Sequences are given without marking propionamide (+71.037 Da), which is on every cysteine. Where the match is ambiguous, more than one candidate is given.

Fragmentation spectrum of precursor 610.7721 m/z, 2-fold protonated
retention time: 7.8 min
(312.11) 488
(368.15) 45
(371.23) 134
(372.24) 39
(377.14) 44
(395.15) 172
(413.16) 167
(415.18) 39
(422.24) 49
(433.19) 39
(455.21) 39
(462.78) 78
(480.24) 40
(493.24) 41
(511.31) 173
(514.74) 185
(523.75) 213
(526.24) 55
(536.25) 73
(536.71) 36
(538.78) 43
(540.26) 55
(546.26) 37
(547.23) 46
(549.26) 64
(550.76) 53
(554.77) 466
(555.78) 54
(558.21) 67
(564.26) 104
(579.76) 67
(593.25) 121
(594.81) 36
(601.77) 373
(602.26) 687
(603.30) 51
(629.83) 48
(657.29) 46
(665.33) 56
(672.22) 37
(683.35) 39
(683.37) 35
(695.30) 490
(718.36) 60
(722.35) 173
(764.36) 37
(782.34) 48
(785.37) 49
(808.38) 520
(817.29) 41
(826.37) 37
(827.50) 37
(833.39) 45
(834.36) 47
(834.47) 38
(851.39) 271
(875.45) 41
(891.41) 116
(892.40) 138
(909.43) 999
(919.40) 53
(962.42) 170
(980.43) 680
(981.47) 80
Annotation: 564.26 y4, 695.30 y5, 808.38 y6, 909.43 y7, 523.75 y8(2+), 312.11 b2, 413.16 b3, 526.24 b4, 657.29 b5, 433.19 y3-NH3, 547.23 y4-NH3, 891.41 y7-H2O, 892.40 y7-NH3, 514.74 y8-H2O(2+), 395.15 b3-H2O, 601.77 precursor-H2O(2+), 602.26 precursor-NH3(2+)
Proposed sequence: CHTIMNCTR, probability 0.99
Mods: only the fixed ones
Chemical formula: C47H81N17O15S3
Calculated monoisotopic mass: 1219.5260 Da
Bonds covered: 5 of 8
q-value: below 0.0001
Protein: Succinate dehydrogenase [ubiquinone] iron-sulfur subunit, mitochondrial (SDHB, P21912)
Position in protein: 243-251
Species: Homo sapiens
Measured neutral mass: 1219.530 Da
Stretches of unproven order: N6-R9
Looks chimeric with: LKEEGNEQFK (2+), giving 371.23 b3, 422.24 y3, 665.33 y5, 722.35 y6, 851.39 y7, 980.43 y8

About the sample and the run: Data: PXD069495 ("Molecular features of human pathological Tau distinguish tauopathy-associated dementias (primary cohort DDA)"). The sample was sourced from Homo sapiens. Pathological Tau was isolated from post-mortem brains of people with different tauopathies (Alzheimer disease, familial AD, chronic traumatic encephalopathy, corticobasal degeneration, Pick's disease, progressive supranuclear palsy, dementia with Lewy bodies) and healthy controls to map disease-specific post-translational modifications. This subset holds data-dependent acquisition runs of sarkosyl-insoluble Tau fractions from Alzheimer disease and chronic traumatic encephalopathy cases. Sample details: material: cerebral cortex; clinical group: chronic traumatic encephalopathy; extract: sarkosyl-insoluble fraction. The sample was digested using trypsin. The measurements were made on timsTOF Pro.